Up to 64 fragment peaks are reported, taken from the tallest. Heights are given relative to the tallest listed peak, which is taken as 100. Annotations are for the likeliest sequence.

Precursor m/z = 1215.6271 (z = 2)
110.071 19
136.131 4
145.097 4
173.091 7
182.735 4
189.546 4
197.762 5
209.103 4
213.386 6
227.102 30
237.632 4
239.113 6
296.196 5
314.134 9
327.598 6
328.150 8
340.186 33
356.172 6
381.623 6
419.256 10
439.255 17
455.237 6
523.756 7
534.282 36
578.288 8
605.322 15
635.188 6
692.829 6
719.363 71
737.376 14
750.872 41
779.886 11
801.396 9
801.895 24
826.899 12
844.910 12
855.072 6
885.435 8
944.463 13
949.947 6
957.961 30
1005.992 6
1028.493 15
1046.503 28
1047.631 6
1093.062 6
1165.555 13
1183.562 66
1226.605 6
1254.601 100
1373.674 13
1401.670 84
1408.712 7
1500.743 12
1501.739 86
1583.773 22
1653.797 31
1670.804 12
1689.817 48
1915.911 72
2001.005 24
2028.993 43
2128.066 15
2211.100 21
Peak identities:
419.256 → b1 +[TMTpro]-N
534.282 → b2 +D
605.322 → b3 +A
719.363 → b4 +N
1046.503 → b7 +PET
1183.562 → b8 +H
1254.601 → b9 +A
1401.670 → b10 +F
1500.743 → b11 +V
750.872 → b11 2+
801.396 → b12 2+ +T
844.910 → b13 2+ +S
957.961 → b15 2+ +PE
1028.493 → b7-H2O
1165.555 → b8-H2O
692.829 → b10-NH3 2+
1583.773 → b12-H2O
1670.804 → b13-H2O
1005.992 → b16-NH3 2+
2211.100 → b18-NH3
1226.605 → a9
1373.674 → a10
145.097 → TA-CO internal
173.091 → TA internal
209.103 → HA internal
227.102 → PE internal
239.113 → TH internal
314.134 → SPE internal
328.150 → PET internal
340.186 → PEI internal
356.172 → HAF internal
439.255 → PEIV internal
455.237 → HAFV internal
110.071 → H immonium
Likeliest peptide: [TMTpro]-NDANPETHAFVTSPEIVTAL
How sure: 0.99
PTMs: a TMTpro tag on the N-terminus
Theoretical neutral mass: 2429.2399 Da
Precursor error: -0.1 ppm
Matched intensity: 61%
Cleavages seen: 12 of 19
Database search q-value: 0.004
Source protein: Aconitate hydratase, mitochondrial (Aco2, Q99KI0)
Species: Mus musculus
Order taken from the database: P5-T7, P14-E15, I16-L20

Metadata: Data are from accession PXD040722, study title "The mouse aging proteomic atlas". The sample analysed here came from Mus musculus. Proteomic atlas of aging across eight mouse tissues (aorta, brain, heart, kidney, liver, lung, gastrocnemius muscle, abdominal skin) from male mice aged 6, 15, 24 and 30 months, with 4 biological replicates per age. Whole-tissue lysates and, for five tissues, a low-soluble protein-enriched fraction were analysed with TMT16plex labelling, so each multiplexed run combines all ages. The sample: strain: C57BL/6J; genotype: wild type; mixed in run: ages 6, 15, 24 and 30 months. The protease here was trypsin. The measurements were made on Orbitrap Fusion Lumos.